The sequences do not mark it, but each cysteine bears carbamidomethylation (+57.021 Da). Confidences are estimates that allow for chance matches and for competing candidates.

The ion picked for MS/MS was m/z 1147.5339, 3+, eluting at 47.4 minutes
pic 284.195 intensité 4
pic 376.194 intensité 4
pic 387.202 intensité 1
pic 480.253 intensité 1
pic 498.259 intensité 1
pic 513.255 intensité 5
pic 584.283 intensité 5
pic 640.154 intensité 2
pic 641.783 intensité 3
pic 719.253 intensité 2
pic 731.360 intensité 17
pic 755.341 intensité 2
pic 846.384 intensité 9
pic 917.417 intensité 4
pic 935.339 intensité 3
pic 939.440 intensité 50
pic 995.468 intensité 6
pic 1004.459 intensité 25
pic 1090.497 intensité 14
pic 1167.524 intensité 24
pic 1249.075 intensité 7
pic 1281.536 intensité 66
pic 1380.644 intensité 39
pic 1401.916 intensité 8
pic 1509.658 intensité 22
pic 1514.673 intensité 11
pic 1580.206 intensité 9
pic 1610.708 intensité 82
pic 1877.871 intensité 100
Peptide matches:
* VIAMAQNTDYGVGDQPGITEVNYSADFAHGGSR	90%
Mods: none | Molecular formula: C147H222N42O52S | Calculated mass: 3439.5739 Da | Matched intensity: 91% | Cleavages seen: 15 of 32 | Protein match: Penicillin-binding protein (pbpC, A0AAI8ZH46) | Location: 393-425
Fragment matches: 376.194 is y4, 513.255 is y5, 584.283 is y6, 731.360 is y7, 846.384 is y8, 917.417 is y9, 1004.459 is y10, 1167.524 is y11, 1281.536 is y12, 1380.644 is y13, 1509.658 is y14, 755.341 is y14²⁺, 1610.708 is y15, 1877.871 is y18, 939.440 is y18²⁺, 1249.075 is y24²⁺, 284.195 is b3, 1090.497 is b10-NH3, 498.259 is internal-PGITE

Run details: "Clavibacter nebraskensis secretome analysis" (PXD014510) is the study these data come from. Taxonomy: Clavibacter nebraskensis NCPPB 2581. Cleavage enzyme: trypsin. MS used: Q Exactive.